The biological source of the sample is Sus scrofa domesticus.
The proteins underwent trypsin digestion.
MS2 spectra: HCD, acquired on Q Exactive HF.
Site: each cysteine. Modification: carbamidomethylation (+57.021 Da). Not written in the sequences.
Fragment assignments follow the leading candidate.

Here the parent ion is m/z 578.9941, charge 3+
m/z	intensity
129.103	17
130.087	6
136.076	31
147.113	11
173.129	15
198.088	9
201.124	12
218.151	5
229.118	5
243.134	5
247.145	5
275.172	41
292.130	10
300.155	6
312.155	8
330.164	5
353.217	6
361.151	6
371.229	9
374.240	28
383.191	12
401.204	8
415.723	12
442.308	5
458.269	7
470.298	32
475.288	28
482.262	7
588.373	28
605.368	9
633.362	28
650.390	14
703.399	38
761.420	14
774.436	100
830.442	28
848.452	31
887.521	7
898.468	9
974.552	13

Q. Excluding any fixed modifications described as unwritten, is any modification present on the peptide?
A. None.

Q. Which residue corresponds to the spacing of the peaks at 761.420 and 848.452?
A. Difference 87.032, in line with serine (S) (residue mass 87.032).

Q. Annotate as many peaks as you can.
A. 147.113 = y1 +K, 218.151 = y2 +A, 275.172 = y3 +G, 374.240 = y4 +V, 475.288 = y5 +T, 588.373 = y6 +L, 703.399 = y7 +D, 774.436 = y8 +A, 887.521 = y9 +I, 974.552 = y10 +S, 371.229 = b3 +KLE, 470.298 = b4 +V, 633.362 = b5 +Y, 761.420 = b6 +Q, 848.452 = b7 +S, 129.103 = y1-H2O, 130.087 = y1-NH3, 201.124 = y2-NH3, 353.217 = b3-H2O, 830.442 = b7-H2O, 415.723 = b7-H2O 2+, 605.368 = a5, 229.118 = int(EV), 243.134 = int(LE), 292.130 = int(YQ), 300.155 = int(IAD), 312.155 = int(DLT-H2O), 330.164 = int(DLT), 401.204 = int(ADLT), 136.076 = imm(Y)

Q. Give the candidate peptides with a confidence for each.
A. KLEVYQSIADLTVGAK (99%)

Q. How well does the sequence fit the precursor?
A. The calculated m/z equals 578.9927; accordingly, the error equals +2.4 ppm.

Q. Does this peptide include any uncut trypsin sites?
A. Missed cleavages: 1; C-terminal to K1.

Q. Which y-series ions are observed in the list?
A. y1, y2, y3, y4, y5, y6, y7, y8, y9 and y10.